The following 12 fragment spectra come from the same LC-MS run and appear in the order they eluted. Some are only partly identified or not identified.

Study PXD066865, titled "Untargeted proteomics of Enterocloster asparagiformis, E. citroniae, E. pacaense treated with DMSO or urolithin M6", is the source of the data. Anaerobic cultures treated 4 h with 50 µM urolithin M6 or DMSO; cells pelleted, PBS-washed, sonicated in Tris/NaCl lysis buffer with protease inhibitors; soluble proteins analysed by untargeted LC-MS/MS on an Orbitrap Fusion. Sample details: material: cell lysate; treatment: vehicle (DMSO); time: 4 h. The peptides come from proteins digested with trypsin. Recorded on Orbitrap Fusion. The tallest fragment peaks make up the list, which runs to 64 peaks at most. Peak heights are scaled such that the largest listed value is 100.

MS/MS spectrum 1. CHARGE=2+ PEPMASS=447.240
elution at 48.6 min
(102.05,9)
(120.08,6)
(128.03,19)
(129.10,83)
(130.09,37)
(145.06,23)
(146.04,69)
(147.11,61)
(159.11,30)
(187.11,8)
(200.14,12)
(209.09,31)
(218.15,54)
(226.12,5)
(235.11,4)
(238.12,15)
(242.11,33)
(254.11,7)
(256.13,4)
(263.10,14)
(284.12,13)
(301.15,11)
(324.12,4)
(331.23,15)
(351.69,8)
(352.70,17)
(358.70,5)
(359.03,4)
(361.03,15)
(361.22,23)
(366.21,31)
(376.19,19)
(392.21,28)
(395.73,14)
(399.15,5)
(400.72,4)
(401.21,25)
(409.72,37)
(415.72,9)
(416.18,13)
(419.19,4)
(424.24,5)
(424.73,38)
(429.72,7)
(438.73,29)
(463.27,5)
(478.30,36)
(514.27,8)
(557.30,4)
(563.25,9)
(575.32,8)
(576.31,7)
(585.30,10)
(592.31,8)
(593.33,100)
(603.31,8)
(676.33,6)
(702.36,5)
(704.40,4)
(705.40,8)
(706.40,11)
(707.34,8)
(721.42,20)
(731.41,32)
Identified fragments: nothing assigned
Ranking: no peptide assigned

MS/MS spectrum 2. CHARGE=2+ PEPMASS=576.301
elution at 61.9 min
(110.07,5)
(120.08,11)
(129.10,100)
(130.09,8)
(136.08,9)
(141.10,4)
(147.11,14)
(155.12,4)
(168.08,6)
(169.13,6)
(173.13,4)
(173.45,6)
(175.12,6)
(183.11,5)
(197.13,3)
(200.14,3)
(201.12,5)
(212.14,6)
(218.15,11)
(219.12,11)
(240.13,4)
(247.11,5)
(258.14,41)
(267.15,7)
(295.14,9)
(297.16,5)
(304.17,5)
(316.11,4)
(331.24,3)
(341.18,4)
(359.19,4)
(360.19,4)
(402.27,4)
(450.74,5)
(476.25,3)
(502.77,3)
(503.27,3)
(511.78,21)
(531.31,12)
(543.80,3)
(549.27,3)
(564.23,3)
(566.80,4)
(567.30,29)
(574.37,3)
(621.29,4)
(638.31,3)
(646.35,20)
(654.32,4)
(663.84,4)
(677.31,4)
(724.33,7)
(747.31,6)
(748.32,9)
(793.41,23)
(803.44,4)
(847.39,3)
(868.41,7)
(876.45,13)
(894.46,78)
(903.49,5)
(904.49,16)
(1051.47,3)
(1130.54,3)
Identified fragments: 147.11 -> y1 +K; 218.15 -> y2 +A; 331.24 -> y3 +L; 402.27 -> y4 +A; 531.31 -> y5 +E; 646.35 -> y6 +D; 793.41 -> y7 +F; 894.46 -> y8 +T; 258.14 -> b2 +AK[+58.0055]; 359.19 -> b3 +T; 621.29 -> b5 +FD; 129.10 -> y1-H2O; 130.09 -> y1-NH3; 200.14 -> y2-H2O; 201.12 -> y2-NH3; 876.45 -> y8-H2O; 240.13 -> b2-H2O; 341.18 -> b3-H2O; 567.30 -> parent-H2O²⁺; 316.11 -> int(DEA); 120.08 -> imm F
Ranking:
#1 AK[+58.0055]TFDEALAK	tentative, 55%
#2 another sequence or form	tentative, 45%

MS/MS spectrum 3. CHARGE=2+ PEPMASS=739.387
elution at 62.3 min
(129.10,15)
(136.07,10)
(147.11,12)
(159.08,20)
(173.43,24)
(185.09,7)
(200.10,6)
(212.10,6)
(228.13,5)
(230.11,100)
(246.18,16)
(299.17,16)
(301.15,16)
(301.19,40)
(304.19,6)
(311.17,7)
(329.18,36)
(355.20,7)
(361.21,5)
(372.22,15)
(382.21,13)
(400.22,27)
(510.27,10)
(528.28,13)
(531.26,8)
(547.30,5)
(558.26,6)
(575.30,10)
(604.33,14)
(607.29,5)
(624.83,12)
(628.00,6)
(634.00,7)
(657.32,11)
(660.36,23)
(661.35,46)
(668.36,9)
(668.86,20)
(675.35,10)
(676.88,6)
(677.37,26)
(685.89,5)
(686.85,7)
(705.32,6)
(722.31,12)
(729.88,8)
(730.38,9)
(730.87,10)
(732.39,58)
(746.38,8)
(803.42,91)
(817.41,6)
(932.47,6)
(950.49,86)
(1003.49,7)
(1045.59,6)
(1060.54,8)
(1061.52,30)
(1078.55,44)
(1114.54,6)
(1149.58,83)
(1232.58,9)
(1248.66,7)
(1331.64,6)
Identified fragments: 147.11 -> y1 +K; 246.18 -> y2 +V; 361.21 -> y3 +D; 604.33 -> y5 +GK[+58.0055]; 661.35 -> y6 +G; 732.39 -> y7 +A; 803.42 -> y8 +A; 950.49 -> y9 +F; 1078.55 -> y10 +Q; 1149.58 -> y11 +A; 575.30 -> y11²⁺; 1248.66 -> y12 +V; 624.83 -> y12²⁺; 159.08 -> b2 +TG; 230.11 -> b3 +A; 329.18 -> b4 +V; 400.22 -> b5 +A; 528.28 -> b6 +Q; 675.35 -> b7 +F; 746.38 -> b8 +A; 817.41 -> b9 +A; 1232.58 -> b13; 129.10 -> y1-H2O; 1060.54 -> y10-H2O; 1061.52 -> y10-NH3; 531.26 -> y10-NH3²⁺; 212.10 -> b3-H2O; 311.17 -> b4-H2O; 382.21 -> b5-H2O; 510.27 -> b6-H2O; 301.19 -> a4; 372.22 -> a5; 730.38 -> parent-H2O²⁺; 730.87 -> parent-NH3²⁺; 200.10 -> int(AQ); 228.13 -> int(GAV); 299.17 -> int(VAQ); 301.15 -> int(GGK[+58.0055])
Ranking:
#1 TGAVAQFAAGGK[+58.0055]DVK	fair, 75%
#2 another sequence or form	speculative, 25%

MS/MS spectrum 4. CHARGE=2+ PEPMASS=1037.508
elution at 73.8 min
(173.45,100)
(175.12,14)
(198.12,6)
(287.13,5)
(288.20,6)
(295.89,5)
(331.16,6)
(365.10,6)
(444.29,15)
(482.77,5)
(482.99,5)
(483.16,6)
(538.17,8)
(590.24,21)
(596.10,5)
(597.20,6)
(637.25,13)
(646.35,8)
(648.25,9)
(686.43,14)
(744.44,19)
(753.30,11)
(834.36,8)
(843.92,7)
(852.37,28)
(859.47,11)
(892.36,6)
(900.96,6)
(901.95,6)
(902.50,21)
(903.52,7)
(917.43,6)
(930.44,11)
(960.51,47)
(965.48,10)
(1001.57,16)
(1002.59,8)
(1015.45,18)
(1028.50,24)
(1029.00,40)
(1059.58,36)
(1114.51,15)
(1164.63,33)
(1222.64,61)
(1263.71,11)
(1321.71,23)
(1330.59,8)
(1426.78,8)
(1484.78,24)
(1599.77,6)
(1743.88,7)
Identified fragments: 175.12 -> y1 +R; 288.20 -> y2 +I; 444.29 -> y4 +GV; 744.44 -> y6 +NK[+58.0055]; 859.47 -> y7 +D; 960.51 -> y8 +T; 1059.58 -> y9 +V; 1222.64 -> y10 +Y; 1321.71 -> y11 +V; 1484.78 -> y12 +Y; 843.92 -> y14²⁺ +SD; 331.16 -> b3 +SKD; 590.24 -> b6 +GSD; 753.30 -> b7 +Y; 852.37 -> b8 +V; 1114.51 -> b10 +YV; 1330.59 -> b12 +TD; 198.12 -> b2-H2O; 834.36 -> b8-H2O; 1028.50 -> parent-H2O²⁺; 1029.00 -> parent-NH3²⁺
Ranking:
#1 SKDGSDYVYVTDNK[+58.0055]GVIR	fair, 75%
#2 another sequence or form	speculative, 25%

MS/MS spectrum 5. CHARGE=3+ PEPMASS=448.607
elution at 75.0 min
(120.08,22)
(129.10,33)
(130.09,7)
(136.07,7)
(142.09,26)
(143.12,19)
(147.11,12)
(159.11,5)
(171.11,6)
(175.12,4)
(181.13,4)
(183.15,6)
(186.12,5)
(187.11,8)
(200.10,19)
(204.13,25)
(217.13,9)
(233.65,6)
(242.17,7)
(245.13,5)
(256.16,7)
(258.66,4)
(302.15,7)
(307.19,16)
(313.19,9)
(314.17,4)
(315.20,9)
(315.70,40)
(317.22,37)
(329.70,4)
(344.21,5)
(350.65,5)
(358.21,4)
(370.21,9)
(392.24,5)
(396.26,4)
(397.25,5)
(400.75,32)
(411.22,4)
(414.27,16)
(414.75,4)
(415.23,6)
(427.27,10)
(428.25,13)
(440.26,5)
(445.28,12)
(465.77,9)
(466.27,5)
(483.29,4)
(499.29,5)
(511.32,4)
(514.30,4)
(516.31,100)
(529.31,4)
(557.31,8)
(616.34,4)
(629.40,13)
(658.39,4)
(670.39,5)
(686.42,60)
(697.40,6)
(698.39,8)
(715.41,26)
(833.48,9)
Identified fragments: 147.11 -> y1 +K; 204.13 -> y2 +G; 317.22 -> y3 +I; 159.11 -> y3²⁺; 445.28 -> y4 +Q; 516.31 -> y5 +A; 258.66 -> y5²⁺; 629.40 -> y6 +I; 686.42 -> y7 +G; 833.48 -> y8 +F; 465.77 -> y9²⁺ +P; 315.20 -> b2 +K[+58.0055]K; 414.27 -> b3 +V; 511.32 -> b4 +P; 256.16 -> b4²⁺; 658.39 -> b5 +F; 329.70 -> b5²⁺; 715.41 -> b6 +G; 358.21 -> b6²⁺; 414.75 -> b7²⁺ +I; 514.30 -> b9²⁺ +AQ; 129.10 -> y1-H2O; 130.09 -> y1-NH3; 186.12 -> y2-H2O; 187.11 -> y2-NH3; 427.27 -> y4-H2O; 428.25 -> y4-NH3; 499.29 -> y5-NH3; 396.26 -> b3-H2O; 397.25 -> b3-NH3; 697.40 -> b6-H2O; 698.39 -> b6-NH3; 143.12 -> int(GI-CO); 171.11 -> int(GI); 200.10 -> int(AQ); 217.13 -> int(PF-CO); 245.13 -> int(PF); 302.15 -> int(PFG); 313.19 -> int(IAQ); 370.21 -> int(GIAQ); 415.23 -> int(PFGI); 120.08 -> imm F
Ranking:
#1 K[+58.0055]KVPFGIAQIGK	tentative, 40%
#2 KK[+58.0055]VPFGIAQIGK	speculative, 35%
#3 another sequence or form	speculative, 25%
The peaks do not settle the modification site.

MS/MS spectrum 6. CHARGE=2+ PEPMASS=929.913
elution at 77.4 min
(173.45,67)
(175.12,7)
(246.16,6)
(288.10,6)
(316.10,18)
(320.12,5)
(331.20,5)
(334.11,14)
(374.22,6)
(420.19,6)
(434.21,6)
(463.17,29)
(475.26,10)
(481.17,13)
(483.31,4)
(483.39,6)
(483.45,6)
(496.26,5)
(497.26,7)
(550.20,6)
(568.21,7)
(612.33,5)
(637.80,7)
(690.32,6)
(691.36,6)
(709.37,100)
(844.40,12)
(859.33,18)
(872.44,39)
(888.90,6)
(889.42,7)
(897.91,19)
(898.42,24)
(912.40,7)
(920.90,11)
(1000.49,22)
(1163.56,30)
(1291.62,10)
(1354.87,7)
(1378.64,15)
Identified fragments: 175.12 -> y1 +R; 246.16 -> y2 +A; 374.22 -> y3 +Q; 475.26 -> y4 +T; 612.33 -> y5 +H; 709.37 -> y6 +P; 872.44 -> y7 +Y; 1000.49 -> y8 +Q; 1163.56 -> y9 +Y; 1291.62 -> y10 +Q; 1378.64 -> y11 +S; 334.11 -> b3 +[+27.9949]-M[+15.9949]GT; 481.17 -> b4 +F; 568.21 -> b5 +S; 859.33 -> b7 +QY; 691.36 -> y6-H2O; 637.80 -> y10-NH3²⁺; 316.10 -> b3-H2O; 463.17 -> b4-H2O; 550.20 -> b5-H2O; 897.91 -> parent-CH4SO²⁺; 920.90 -> parent-H2O²⁺; 420.19 -> int(QYQ); 898.42 -> parent-CH4SO²⁺ M+1
Ranking:
#1 [+27.9949]-M[+15.9949]GTFSQYQYPHTQAR	good, 85%
#2 another sequence or form	speculative, 15%

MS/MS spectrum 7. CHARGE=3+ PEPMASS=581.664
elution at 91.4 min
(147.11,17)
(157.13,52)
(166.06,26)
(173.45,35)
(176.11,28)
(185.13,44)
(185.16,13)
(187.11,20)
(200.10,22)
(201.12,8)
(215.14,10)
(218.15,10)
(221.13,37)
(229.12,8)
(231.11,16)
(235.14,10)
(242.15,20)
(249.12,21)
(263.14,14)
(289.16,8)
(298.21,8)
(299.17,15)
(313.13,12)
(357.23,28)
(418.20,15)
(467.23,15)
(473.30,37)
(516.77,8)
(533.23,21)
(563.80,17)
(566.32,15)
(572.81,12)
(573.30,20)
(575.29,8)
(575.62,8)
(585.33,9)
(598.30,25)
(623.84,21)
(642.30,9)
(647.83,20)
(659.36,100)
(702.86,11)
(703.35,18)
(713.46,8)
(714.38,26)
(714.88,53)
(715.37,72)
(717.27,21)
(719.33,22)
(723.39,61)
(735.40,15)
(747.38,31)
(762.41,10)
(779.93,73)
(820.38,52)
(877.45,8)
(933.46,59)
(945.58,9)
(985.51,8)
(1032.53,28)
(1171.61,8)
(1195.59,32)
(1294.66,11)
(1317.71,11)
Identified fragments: 147.11 -> y1 +K; 945.58 -> y7; 473.30 -> y7²⁺; 623.84 -> y10²⁺ +DAD; 1317.71 -> y11 +A; 659.36 -> y11²⁺; 723.39 -> y12²⁺ +Q; 779.93 -> y13²⁺ +L; 185.13 -> b2 +AL; 298.21 -> b3 +L; 215.14 -> y3-NH3²⁺; 714.38 -> y12-H2O²⁺; 714.88 -> y12-NH3²⁺; 157.13 -> a2
Ranking:
#1 ALLQADADFRPVLK[+58.0055]K	tentative, 60%
#2 ALLQADADFRPVLKK[+58.0055]	speculative, 5%
#3 another sequence or form	speculative, 35%
The peaks do not settle the modification site.

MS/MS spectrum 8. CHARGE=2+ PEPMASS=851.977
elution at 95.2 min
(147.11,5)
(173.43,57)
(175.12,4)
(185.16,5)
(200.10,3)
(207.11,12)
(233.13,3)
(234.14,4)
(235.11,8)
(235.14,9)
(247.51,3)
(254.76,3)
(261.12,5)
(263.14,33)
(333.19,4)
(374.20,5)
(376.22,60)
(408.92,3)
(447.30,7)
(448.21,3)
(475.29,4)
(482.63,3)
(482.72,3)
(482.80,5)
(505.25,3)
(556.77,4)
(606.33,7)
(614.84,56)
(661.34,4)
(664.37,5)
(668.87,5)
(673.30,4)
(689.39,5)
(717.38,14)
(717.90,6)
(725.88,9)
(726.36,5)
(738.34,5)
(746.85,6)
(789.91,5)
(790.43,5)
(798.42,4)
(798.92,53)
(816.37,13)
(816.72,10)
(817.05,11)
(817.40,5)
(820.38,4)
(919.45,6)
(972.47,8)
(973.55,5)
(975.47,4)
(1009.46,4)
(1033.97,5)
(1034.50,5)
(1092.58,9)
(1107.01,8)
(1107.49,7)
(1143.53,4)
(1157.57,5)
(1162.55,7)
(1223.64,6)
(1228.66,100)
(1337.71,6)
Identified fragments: 175.12 -> y1 +R; 689.39 -> y5; 1228.66 -> y11; 614.84 -> y11²⁺; 664.37 -> y12²⁺ +V; 263.14 -> b2 +VY; 376.22 -> b3 +L; 475.29 -> b4 +V; 235.14 -> a2; 447.30 -> a4
Ranking:
#1 VYLVPGTGNITINK[+58.0055]R	speculative, 35%
#2 another sequence or form	fair, 65%

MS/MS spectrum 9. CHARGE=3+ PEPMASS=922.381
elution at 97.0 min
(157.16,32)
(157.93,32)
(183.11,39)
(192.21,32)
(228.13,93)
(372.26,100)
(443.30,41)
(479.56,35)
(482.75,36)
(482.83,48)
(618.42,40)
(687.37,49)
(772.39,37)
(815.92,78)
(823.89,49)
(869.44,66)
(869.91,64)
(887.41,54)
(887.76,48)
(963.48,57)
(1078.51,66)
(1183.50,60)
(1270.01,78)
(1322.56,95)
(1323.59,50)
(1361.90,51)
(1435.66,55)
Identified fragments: 372.26 -> y3 +PKK; 443.30 -> y4 +A; 687.37 -> y6 +DE; 963.48 -> y8 +FE; 1078.51 -> y9 +D; 1322.56 -> y11 +DE; 1435.66 -> y12 +L; 228.13 -> b2 +LN
Ranking:
#1 LNGDEEDDDYYLDEDFEDEAPKK via the M+1 peak	good, 90%

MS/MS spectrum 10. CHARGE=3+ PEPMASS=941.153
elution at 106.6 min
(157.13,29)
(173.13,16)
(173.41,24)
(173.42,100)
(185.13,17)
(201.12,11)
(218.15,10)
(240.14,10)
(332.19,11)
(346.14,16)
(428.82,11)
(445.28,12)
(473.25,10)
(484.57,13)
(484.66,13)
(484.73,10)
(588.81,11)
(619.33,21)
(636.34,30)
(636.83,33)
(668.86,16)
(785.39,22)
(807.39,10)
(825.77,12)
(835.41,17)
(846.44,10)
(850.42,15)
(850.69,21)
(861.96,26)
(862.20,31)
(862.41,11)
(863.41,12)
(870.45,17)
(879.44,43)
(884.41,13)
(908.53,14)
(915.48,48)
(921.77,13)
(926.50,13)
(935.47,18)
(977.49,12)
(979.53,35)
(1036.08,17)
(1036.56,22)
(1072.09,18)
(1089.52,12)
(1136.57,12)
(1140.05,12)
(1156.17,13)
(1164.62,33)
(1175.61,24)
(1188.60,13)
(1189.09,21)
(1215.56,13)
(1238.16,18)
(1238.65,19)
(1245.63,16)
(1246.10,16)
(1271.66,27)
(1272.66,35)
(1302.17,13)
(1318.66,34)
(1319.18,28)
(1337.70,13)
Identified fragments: 218.15 -> y2 +AK; 332.19 -> y3 +N; 445.28 -> y4 +L; 908.53 -> y8; 915.48 -> y15²⁺; 979.53 -> y16²⁺ +K; 1036.08 -> y17²⁺ +L; 1164.62 -> y20²⁺ +GEA; 1238.16 -> y21²⁺ +F; 825.77 -> y21³⁺; 1318.66 -> y22²⁺ +C[+58.0055]; 879.44 -> y22³⁺; 185.13 -> b2 +AI; 346.14 -> b3 +C[+58.0055]; 863.41 -> b8; 1089.52 -> b18²⁺; 1188.60 -> b20²⁺ +VV; 1302.17 -> b22²⁺ +LN; 201.12 -> y2-NH3; 884.41 -> b15-NH3²⁺; 157.13 -> a2; 835.41 -> a8
Ranking:
#1 AIC[+58.0055]FGEALKPEFKEYQHQVVLNAK via the M+1 peak	good, 90%

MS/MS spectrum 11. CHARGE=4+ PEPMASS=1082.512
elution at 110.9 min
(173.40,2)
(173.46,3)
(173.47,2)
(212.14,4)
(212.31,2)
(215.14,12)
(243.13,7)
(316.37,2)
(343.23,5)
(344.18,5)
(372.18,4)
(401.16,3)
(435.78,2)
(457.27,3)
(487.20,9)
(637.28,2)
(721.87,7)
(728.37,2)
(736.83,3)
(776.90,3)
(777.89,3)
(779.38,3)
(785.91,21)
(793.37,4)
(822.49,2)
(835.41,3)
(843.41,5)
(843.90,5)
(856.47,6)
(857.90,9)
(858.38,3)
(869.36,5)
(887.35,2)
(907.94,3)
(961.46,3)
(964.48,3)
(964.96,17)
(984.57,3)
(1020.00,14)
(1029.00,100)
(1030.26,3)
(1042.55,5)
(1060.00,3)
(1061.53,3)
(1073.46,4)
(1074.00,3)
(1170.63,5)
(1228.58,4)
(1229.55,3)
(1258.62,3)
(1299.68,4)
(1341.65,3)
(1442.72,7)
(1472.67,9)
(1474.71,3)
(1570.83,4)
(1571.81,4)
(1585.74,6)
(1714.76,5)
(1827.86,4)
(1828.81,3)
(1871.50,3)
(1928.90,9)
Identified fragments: nothing assigned
Ranking: unknown

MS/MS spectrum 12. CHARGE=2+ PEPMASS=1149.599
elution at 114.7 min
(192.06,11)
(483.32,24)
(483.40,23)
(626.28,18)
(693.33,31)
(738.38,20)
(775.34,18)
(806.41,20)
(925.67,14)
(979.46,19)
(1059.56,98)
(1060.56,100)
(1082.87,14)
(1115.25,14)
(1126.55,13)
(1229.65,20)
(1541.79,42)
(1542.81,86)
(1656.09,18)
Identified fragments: 693.33 -> y7; 806.41 -> y8 +I; 1059.56 -> y11 +PGV; 1229.65 -> y13 +GI; 1541.79 -> y16 +PNT; 738.38 -> b8-H2O; 1060.56 -> y11 M+1; 1542.81 -> y16 M+1
Ranking:
#1 IIGNGTAEPNTGIPGVIGGFGAER via the M+1 peak	tentative, 60%
#2 another sequence or form	tentative, 40%